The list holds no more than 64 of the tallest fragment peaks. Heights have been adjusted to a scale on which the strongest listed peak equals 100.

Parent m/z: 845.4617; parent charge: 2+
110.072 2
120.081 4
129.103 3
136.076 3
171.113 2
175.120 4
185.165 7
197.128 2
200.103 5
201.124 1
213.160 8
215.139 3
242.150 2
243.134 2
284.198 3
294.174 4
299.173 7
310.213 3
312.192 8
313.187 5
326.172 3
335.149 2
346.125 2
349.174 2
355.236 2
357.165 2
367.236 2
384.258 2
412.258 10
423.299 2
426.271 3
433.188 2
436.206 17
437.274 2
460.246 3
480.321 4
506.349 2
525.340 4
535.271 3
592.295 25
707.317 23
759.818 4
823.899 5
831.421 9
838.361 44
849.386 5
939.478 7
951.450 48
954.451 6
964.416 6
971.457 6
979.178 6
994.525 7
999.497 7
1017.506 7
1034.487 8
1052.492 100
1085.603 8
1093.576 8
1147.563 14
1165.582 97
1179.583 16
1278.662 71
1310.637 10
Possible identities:
1. IVAQLLTLMDGVSSDK (99%)
Mods: none | Chemical formula: C73H128N18O25S | Calculated mass: 1688.9019 Da | Precursor mass error: +4.1 ppm | Matched intensity: 75% | Bonds covered: 12 of 15
Identified fragments:
129.103 → y1-H2O
171.113 → VA internal
185.165 → a2
197.128 → LT-H2O internal
200.103 → AQ internal
213.160 → b2
215.139 → LT internal
242.150 → QL internal
284.198 → b3
299.173 → VAQ internal
313.187 → AQL internal
349.174 → y3
355.236 → QLL internal
412.258 → b4
426.271 → AQLL internal
436.206 → y4
525.340 → b5
535.271 → y5
592.295 → y6
707.317 → y7
838.361 → y8
951.450 → y9
1034.487 → y10-H2O
1052.492 → y10
1147.563 → y11-H2O
1165.582 → y11
1278.662 → y12

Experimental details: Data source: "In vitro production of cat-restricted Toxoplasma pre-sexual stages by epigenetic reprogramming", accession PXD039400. Organisms in this study: Homo sapiens and Toxoplasma gondii RH. Recorded for this sample: strain: RH AP2XII-1 mAID / AP2XI-2 mAID; material: infected human foreskin fibroblast cells; genotype: AP2XII-1 and AP2XI-2 conditional double knockdown (auxin-inducible degron); treatment: indole-3-acetic acid (AP2 depletion); time: 48 h; medium: DMEM with 10% fetal bovine serum. Digestion: trypsin. MS/MS acquired on Q Exactive HF.